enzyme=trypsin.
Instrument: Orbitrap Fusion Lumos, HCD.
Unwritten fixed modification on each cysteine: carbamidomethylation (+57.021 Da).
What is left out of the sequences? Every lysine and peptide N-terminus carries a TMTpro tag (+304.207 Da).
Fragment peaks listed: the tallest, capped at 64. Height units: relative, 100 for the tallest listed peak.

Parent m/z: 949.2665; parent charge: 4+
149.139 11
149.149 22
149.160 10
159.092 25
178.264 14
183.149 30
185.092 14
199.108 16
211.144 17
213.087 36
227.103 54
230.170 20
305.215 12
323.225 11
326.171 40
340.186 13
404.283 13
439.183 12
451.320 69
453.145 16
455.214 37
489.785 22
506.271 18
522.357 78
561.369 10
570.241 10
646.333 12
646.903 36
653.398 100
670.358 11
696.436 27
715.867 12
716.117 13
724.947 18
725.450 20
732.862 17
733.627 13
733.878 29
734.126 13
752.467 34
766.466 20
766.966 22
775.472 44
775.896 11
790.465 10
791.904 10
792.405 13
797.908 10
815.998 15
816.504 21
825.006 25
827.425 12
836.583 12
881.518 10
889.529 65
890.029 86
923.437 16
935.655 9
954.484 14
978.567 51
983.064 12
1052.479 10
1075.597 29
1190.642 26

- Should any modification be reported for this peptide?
  No, there is none to report.

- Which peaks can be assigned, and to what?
  y1 +K at 451.32, y2 +A at 522.36, y3 +M at 653.40, y4 +V at 752.47, y6 +PE at 978.57, y6²⁺ at 489.79, y8 +PD at 1190.64, b1 +V at 404.28, b2 +K at 836.58, b3 +V at 935.66, b4²⁺ +W at 561.37, b6²⁺ +GN at 646.90, b7²⁺ +V at 696.44, b8²⁺ +G at 724.95, b9²⁺ +T at 775.47, b10²⁺ +V at 825.01, b11²⁺ +E at 889.53, b14²⁺ +WAD at 1075.60, b9-H2O²⁺ at 766.47, b10-H2O²⁺ at 816.00, int PI-CO at 183.15, int DP-CO at 185.09, int PE-CO at 199.11, int PI at 211.14, int DP at 213.09, int PE at 227.10, int DPI at 326.17, int PIE at 340.19, int PDPE at 439.18, int DPIE at 455.21, imm W at 159.09, whole tag at 305.22, b8²⁺ isotope at 725.45, b9-H2O²⁺ isotope at 766.97, b10-H2O²⁺ isotope at 816.50, b11²⁺ isotope at 890.03

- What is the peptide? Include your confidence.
  VKVWGNVGTVEWADPIEDPDPEVMAK
Reliability: 99%
Alternative assignments: none

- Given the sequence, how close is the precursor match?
  That is an error of +4.0 ppm, since the calculated m/z is 949.2627.

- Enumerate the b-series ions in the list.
  b1, b2, b3, b4, b6, b7, b8, b9, b10, b11 and b14.

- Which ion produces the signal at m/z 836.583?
  The signal at m/z 836.583 corresponds to b2, namely the first 2 residues (VK), charge 1+.

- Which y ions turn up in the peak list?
  y1, y2, y3, y4, y6 and y8.